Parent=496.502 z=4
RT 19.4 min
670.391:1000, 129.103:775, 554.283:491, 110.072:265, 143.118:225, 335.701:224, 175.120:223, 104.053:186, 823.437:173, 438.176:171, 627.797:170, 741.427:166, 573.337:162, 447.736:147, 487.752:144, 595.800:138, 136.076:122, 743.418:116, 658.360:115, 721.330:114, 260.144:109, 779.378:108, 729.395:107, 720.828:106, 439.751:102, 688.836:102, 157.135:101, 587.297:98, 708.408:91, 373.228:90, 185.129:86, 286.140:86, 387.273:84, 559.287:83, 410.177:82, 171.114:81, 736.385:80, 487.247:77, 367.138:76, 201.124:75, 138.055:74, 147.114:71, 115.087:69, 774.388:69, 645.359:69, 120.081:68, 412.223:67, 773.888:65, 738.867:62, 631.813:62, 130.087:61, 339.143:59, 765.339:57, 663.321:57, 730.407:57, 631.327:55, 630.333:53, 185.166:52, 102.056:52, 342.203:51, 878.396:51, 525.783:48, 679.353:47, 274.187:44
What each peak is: 175.120 -> y_1; 274.187 -> y_2; 387.273 -> y_3; 573.337 -> y_5; 670.391 -> y_6; 335.701 -> y_6²⁺; 741.427 -> y_7; 439.751 -> y_8²⁺; 554.283 -> y_11²⁺; 627.797 -> y_12²⁺; 663.321 -> y_13²⁺; 720.828 -> y_14²⁺; 260.144 -> b_2; 373.228 -> b_3; 658.360 -> b_6; 729.395 -> b_7; 595.800 -> y_12-CH4SO²⁺; 688.836 -> y_14-CH4SO²⁺; 143.118 -> int(AV-CO); 157.135 -> int(IA-CO); 171.114 -> int(AV); 185.129 -> int(IA); 286.140 -> int(AVD); 342.203 -> int(EIV); 367.138 -> int(GGDH); 102.056 -> imm. E; 104.053 -> imm. M; 110.072 -> imm. H; 721.330 -> y_14²⁺ M+1
Peptide call: MKIAVDAM[Oxidation]GGDHAPGEIVR, probability 99%
Modified residues: oxidation on M8
Elemental formula: C83H139N25O27S2
Theoretical neutral mass: 1981.9714 Da
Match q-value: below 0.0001
Protein: Phosphate acyltransferase (plsX, A0A1M6ELE4)
Residues the ladder does not order: M1-K2, A4-V5, G9-D11, G15-E16

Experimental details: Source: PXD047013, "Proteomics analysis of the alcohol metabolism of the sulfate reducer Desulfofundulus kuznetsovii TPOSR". Sample source (organism): Desulfofundulus sp. TPOSR. The sample: strain: TPOSR (DSM 110707); genome: GCF_011393055.1; material: cells; treatment: lactate (20 mM) as electron donor; time: mid-exponential phase. The proteins were cleaved with trypsin. Mass spectrometer: Orbitrap Exploris 480. Fragmentation method: HCD.